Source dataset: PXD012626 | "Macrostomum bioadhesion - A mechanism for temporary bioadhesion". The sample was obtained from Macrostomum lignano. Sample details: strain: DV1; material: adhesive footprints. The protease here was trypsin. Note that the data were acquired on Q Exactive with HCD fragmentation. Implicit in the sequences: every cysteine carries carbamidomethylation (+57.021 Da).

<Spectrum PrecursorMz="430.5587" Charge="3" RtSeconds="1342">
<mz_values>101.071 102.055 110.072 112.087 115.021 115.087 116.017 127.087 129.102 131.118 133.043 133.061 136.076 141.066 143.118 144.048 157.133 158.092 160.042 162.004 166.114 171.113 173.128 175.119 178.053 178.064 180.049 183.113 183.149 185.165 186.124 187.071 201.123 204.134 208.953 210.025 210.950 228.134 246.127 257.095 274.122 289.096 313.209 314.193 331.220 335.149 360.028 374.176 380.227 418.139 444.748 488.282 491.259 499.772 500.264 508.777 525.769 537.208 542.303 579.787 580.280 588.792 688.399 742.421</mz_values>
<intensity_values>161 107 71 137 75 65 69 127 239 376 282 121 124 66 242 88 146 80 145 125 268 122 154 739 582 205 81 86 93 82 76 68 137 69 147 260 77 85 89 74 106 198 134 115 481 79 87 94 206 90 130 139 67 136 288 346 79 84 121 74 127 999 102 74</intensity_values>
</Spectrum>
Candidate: ICQETVIDRR, probability 0.99
Modified residues: only the fixed ones | Formula: C52H92N18O18S | Monoisotopic mass: 1288.6558 Da | Error: -1.2 ppm | Share of listed intensity explained: 55% | Backbone bonds with an ion: 6 of 9 | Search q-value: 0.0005 | Observed mass: 1288.654 Da
Matched peaks:
mz,ion
101.071,Q immonium
102.055,E immonium
112.087,R-NH3 immonium
133.043,C(cam) immonium
158.092,y1-NH3
166.114,y2 2+
173.128,internal TV-CO
175.119,y1
183.113,internal TV-H2O
201.123,internal TV
246.127,a2
274.122,b2
289.096,internal CQ
313.209,y2-H2O
314.193,y2-NH3
331.220,y2
380.227,y6 2+
418.139,internal CQE
444.748,y7 2+
499.772,y8-H2O 2+
500.264,y8-NH3 2+
508.777,y8 2+
542.303,y4-NH3
579.787,y9-H2O 2+
580.280,y9-NH3 2+
588.792,y9 2+
742.421,y6-NH3